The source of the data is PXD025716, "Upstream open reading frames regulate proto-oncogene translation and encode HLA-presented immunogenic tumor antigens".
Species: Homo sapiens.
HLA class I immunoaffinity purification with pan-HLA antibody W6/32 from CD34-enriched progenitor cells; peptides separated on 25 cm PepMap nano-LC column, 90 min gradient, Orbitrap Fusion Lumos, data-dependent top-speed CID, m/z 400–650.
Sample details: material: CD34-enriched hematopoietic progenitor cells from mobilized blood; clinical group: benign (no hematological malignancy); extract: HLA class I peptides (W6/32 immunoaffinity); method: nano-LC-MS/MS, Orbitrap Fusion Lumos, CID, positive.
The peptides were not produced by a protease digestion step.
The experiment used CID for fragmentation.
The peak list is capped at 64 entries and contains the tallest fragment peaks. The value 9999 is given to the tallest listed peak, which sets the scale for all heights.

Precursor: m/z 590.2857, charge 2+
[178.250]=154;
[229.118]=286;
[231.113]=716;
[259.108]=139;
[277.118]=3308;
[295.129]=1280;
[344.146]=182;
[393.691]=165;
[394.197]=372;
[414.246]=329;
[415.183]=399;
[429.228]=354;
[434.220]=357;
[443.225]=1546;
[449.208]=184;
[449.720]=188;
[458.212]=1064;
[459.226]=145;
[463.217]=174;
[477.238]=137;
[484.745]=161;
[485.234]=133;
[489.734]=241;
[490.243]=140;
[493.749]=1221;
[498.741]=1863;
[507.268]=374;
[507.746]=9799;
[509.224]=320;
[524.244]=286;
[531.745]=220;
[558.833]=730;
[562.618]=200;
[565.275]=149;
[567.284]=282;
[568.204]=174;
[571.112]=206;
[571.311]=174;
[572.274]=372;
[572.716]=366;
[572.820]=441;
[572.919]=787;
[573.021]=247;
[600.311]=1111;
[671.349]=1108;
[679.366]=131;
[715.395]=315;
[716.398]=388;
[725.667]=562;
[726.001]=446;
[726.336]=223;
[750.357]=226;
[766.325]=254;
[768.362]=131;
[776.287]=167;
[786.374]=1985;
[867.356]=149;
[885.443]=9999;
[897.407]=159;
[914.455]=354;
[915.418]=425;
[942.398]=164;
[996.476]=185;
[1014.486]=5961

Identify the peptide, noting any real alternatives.
GRVTGEADVEF
Estimated confidence: very strong, 99%

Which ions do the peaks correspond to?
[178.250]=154 n/a;
[229.118]=286 internal-VE;
[231.113]=716 n/a;
[259.108]=139 n/a;
[277.118]=3308 y2-H2O;
[295.129]=1280 y2;
[344.146]=182 internal-DVE;
[393.691]=165 b8(2+);
[394.197]=372 y3;
[414.246]=329 b4;
[415.183]=399 internal-EADV;
[429.228]=354 n/a;
[434.220]=357 b9-H2O(2+);
[443.225]=1546 b9(2+);
[449.208]=184 n/a;
[449.720]=188 n/a;
[458.212]=1064 n/a;
[459.226]=145 n/a;
[463.217]=174 n/a;
[477.238]=137 n/a;
[484.745]=161 n/a;
[485.234]=133 n/a;
[489.734]=241 n/a;
[490.243]=140 n/a;
[493.749]=1221 n/a;
[498.741]=1863 b10-H2O(2+);
[507.268]=374 n/a;
[507.746]=9799 b10(2+);
[509.224]=320 y4;
[524.244]=286 n/a;
[531.745]=220 n/a;
[558.833]=730 n/a;
[562.618]=200 n/a;
[565.275]=149 n/a;
[567.284]=282 n/a;
[568.204]=174 n/a;
[571.112]=206 n/a;
[571.311]=174 n/a;
[572.274]=372 n/a;
[572.716]=366 n/a;
[572.820]=441 n/a;
[572.919]=787 n/a;
[573.021]=247 n/a;
[600.311]=1111 b6;
[671.349]=1108 b7;
[679.366]=131 n/a;
[715.395]=315 n/a;
[716.398]=388 n/a;
[725.667]=562 n/a;
[726.001]=446 n/a;
[726.336]=223 n/a;
[750.357]=226 n/a;
[766.325]=254 y7;
[768.362]=131 b8-H2O;
[776.287]=167 n/a;
[786.374]=1985 b8;
[867.356]=149 n/a;
[885.443]=9999 b9;
[897.407]=159 n/a;
[914.455]=354 n/a;
[915.418]=425 n/a;
[942.398]=164 n/a;
[996.476]=185 b10-H2O;
[1014.486]=5961 b10

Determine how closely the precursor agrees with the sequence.
Against the calculated m/z of 590.2857, the error is +0.1 ppm.

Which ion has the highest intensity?
For m/z 885.443, the assignment is b9: the first 9 residues (GRVTGEADV), charge 1+.

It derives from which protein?
Heterogeneous nuclear ribonucleoprotein H (HNRNPH1, P31943), residues 325 to 335 (shared; other genes: 2).